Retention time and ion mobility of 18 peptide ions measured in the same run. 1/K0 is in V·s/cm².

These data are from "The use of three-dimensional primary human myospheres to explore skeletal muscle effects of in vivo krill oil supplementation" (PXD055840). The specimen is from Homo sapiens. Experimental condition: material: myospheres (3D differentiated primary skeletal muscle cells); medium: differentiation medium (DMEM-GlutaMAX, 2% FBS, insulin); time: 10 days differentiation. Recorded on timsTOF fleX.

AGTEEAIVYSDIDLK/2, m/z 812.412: 30.0 min, 1/K0 1.021
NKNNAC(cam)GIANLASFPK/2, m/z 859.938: 24.9 min, 1/K0 1.091
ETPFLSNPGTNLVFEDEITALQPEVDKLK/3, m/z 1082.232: 41.7 min, 1/K0 1.090
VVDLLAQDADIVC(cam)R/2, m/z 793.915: 32.7 min, 1/K0 1.040
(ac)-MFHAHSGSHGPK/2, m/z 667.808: 15.4 min, 1/K0 0.901
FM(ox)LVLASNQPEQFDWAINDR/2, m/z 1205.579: 38.9 min, 1/K0 1.268
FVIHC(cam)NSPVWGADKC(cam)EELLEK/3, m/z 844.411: 27.4 min, 1/K0 0.947
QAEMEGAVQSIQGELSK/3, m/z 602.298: 30.1 min, 1/K0 0.873
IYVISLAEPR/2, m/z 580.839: 31.0 min, 1/K0 0.929
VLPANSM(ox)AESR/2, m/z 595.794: 8.4 min, 1/K0 0.865
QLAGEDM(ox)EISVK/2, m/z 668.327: 17.4 min, 1/K0 0.923
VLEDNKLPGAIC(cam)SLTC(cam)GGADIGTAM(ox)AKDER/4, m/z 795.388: 29.4 min, 1/K0 1.038
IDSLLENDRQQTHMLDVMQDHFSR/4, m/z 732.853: 29.8 min, 1/K0 0.939
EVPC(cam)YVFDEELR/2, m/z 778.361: 31.6 min, 1/K0 1.001
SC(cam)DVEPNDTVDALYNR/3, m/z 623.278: 24.8 min, 1/K0 0.876
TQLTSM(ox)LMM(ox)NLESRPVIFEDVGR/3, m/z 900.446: 37.7 min, 1/K0 0.979
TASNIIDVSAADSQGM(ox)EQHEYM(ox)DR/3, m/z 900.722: 21.0 min, 1/K0 1.010
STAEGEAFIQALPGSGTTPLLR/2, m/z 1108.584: 36.4 min, 1/K0 1.208